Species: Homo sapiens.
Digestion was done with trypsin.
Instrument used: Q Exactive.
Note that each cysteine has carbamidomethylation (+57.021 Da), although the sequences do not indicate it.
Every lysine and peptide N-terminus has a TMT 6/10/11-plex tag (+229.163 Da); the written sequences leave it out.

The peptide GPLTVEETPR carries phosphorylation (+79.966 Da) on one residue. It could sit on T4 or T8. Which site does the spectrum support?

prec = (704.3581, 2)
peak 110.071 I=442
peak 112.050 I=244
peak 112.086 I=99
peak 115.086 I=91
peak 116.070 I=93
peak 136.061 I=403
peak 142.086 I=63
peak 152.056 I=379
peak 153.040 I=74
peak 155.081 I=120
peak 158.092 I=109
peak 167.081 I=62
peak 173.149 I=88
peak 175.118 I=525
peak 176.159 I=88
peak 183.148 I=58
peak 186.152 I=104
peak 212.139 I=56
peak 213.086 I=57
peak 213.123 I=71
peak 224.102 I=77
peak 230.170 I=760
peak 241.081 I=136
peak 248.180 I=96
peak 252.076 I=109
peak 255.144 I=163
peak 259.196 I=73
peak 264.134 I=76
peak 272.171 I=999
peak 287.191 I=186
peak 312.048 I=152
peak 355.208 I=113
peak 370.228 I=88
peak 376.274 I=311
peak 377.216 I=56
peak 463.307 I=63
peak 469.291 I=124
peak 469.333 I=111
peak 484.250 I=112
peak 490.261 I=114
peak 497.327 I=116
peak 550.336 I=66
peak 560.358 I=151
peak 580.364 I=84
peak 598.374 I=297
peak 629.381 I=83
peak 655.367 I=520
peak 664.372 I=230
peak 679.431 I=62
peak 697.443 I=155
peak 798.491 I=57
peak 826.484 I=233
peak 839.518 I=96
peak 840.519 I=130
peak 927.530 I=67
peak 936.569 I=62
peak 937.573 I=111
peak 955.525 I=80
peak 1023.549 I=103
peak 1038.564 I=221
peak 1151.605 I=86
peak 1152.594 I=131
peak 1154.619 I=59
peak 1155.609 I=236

The peptide is GPLTVEET[Phospho]PR, with the modification on T8. With the modification on T8 there is a fit to b4 at 598.374, b5 at 697.443 and b6 at 826.484; with it on T4 there is not.

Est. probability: 0.99
Interpreted peaks: 112.09 [immonium R-17], 158.09 [y1-17], 175.12 [y1], 230.17 [whole tag], 255.14 [y2-17], 259.20 [a1], 272.17 [y2], 287.19 [b1], 355.21 [y3-98], 469.33 [a3], 484.25 [y4-98], 497.33 [b3], 580.36 [b4-18], 598.37 [b4], 655.37 [precursor-98(2+)], 679.43 [b5-18], 697.44 [b5], 798.49 [a6], 826.48 [b6], 927.53 [a7], 955.53 [b7], 1023.55 [y9-98], 1038.56 [b8-98]